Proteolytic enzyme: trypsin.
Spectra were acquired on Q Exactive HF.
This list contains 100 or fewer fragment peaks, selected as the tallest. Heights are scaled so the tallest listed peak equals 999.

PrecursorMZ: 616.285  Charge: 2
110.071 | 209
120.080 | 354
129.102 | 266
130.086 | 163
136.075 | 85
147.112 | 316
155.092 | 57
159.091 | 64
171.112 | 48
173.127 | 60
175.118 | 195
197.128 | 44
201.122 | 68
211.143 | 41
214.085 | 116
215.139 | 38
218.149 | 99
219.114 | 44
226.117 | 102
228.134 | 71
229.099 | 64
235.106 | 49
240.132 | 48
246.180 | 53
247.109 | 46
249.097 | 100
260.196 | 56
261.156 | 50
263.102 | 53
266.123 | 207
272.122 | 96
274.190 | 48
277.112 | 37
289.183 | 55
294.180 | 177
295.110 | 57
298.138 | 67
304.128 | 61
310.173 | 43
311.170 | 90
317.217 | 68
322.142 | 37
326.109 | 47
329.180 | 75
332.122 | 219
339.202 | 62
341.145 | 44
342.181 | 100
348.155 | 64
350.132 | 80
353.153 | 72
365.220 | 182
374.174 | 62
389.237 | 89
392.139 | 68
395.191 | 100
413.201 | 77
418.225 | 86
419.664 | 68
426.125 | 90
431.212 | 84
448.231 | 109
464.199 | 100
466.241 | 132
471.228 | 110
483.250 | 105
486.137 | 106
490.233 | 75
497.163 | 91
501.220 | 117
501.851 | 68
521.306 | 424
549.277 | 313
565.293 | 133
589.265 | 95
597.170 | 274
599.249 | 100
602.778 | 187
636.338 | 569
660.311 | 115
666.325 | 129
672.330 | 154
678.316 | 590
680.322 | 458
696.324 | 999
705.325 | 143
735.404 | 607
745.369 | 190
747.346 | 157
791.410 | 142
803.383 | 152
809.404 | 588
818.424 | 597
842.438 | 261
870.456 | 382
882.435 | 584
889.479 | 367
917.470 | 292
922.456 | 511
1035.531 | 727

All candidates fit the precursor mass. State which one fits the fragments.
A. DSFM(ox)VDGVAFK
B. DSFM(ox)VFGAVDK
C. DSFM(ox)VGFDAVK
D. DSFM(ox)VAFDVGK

Answer A: DSFM(ox)VDGVAFK. The matched b and y ions number 10 for A, 6 for B, 8 for C and 8 for D.

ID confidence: very high, 99%
Peaks accounted for: 735.404: y7 | 882.435: y8 | 636.338: y6 | 521.306: y5 | 120.080: immonium F | 147.112: y1 | 129.102: y1-H2O | 332.122: b3-H2O | 365.220: y3 | 294.180: y2 | 130.086: y1-NH3 | 272.122: int(VDG) | 497.163: b4 | 350.132: b3 | 228.134: int(GVA) | 261.156: y5++ | 322.142: a3